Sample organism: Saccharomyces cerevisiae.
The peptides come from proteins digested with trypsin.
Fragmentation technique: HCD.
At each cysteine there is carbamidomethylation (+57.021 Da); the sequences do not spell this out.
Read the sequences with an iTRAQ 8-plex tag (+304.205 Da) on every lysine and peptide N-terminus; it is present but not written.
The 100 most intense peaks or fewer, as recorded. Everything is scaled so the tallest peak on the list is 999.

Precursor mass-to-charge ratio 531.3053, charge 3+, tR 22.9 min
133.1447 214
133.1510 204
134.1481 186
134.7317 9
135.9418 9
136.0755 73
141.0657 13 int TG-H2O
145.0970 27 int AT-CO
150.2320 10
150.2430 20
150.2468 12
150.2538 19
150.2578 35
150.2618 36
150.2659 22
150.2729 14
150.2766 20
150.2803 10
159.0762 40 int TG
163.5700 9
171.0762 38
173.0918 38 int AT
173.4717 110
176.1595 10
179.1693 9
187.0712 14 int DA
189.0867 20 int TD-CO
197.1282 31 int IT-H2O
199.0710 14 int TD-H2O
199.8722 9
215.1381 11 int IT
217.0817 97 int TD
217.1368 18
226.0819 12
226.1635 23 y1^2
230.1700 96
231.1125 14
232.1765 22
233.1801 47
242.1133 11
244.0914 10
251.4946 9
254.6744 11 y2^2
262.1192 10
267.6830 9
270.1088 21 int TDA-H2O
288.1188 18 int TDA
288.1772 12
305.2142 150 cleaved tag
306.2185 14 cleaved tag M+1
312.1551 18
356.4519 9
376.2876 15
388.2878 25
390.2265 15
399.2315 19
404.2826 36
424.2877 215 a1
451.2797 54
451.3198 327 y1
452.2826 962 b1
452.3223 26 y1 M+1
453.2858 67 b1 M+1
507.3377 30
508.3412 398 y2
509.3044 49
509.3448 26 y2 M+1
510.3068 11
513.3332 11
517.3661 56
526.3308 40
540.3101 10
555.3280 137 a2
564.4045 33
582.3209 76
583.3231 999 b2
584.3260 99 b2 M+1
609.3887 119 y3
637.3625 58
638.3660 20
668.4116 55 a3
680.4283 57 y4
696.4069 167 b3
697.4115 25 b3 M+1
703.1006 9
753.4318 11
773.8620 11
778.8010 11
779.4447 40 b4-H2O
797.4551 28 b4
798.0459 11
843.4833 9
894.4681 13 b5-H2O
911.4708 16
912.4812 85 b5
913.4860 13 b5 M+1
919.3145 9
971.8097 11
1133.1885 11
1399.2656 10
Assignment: FMITDATGK (99%)
Formula: C57[13C]14H118N16[15N]2O20S
Share of listed intensity explained: 68%
Bonds covered: 8 of 8
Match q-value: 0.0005
Source protein: 5'-3' exoribonuclease 1 (XRN1, P22147)
Position in protein: 1005-1013
Protein's organism: Saccharomyces cerevisiae